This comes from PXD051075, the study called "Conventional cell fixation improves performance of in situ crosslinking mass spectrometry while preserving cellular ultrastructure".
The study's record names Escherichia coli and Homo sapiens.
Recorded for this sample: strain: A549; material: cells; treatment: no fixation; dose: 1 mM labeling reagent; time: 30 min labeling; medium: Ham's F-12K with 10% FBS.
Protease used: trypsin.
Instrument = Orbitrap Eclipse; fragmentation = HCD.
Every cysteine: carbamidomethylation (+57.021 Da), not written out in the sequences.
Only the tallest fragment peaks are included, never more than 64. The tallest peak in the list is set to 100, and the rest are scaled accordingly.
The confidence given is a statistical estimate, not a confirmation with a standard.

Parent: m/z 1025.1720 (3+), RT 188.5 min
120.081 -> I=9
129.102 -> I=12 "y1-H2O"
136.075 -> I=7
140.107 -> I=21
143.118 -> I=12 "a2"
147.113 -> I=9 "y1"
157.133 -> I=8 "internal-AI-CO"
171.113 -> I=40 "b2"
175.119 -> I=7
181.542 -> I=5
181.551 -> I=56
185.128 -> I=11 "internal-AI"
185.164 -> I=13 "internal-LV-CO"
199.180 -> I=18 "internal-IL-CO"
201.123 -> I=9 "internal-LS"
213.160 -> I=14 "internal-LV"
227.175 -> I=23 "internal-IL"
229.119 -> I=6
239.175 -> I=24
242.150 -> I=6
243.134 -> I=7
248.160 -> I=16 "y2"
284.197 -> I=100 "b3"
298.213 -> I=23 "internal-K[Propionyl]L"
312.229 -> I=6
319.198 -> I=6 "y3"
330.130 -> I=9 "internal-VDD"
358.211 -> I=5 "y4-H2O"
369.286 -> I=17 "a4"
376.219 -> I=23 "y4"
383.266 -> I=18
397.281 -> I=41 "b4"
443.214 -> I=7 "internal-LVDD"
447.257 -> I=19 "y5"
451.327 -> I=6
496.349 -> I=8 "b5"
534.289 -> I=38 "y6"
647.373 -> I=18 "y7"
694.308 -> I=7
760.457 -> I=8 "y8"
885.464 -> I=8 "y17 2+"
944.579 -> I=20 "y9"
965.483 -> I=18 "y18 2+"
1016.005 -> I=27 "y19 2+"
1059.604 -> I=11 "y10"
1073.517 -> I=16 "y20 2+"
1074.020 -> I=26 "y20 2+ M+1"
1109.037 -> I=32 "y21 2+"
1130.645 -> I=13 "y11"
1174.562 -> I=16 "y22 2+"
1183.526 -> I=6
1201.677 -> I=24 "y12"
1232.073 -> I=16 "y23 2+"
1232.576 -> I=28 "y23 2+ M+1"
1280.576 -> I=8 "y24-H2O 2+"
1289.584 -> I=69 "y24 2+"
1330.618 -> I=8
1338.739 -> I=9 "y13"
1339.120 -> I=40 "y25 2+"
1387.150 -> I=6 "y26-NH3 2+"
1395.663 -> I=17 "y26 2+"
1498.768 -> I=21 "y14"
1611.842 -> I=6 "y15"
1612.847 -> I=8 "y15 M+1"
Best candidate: VAILVDDMADTCGTICHAADK[Propionyl]LLSAGATK
Conf.: 0.90
Formula: C129H217N35O45S3; Theoretical neutral mass: 3072.4930 Da; Precursor error: +0.4 ppm; Matched intensity: 83%; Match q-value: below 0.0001; Protein match: Ribose-phosphate pyrophosphokinase 2 (PRPS2, P11908); Protein positions: 215-243; Measured neutral mass: 3072.494 Da